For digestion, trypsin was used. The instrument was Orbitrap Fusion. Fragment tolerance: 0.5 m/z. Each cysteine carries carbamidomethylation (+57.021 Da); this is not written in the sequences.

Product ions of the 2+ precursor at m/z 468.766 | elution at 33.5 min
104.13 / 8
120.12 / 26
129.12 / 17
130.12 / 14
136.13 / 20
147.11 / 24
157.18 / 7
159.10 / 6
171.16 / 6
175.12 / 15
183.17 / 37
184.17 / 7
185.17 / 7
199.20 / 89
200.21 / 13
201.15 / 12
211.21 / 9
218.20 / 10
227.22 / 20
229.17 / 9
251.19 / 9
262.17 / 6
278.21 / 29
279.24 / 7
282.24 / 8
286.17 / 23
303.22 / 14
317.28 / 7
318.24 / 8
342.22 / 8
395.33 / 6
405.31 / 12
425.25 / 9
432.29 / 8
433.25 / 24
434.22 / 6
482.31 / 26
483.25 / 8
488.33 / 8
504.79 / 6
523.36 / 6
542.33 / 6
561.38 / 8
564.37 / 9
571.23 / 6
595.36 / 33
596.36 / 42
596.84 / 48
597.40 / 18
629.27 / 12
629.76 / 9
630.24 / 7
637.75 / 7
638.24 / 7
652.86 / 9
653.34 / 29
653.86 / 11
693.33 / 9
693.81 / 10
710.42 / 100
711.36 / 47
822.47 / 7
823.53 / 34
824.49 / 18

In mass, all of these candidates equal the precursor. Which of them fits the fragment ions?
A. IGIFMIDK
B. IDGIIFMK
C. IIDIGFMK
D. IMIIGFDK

C, IIDIGFMK.

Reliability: high
Annotation: 104.13 (imm. M); 120.12 (imm. F); 129.12 (y1-H2O); 147.11 (y1); 199.20 (a2); 227.22 (b2); 278.21 (y2); 342.22 (b3); 425.25 (y3); 482.31 (y4); 483.25 (y4 13C); 595.36 (y5); 710.42 (y6); 711.36 (y6 13C); 823.53 (y7); 824.49 (y7 13C)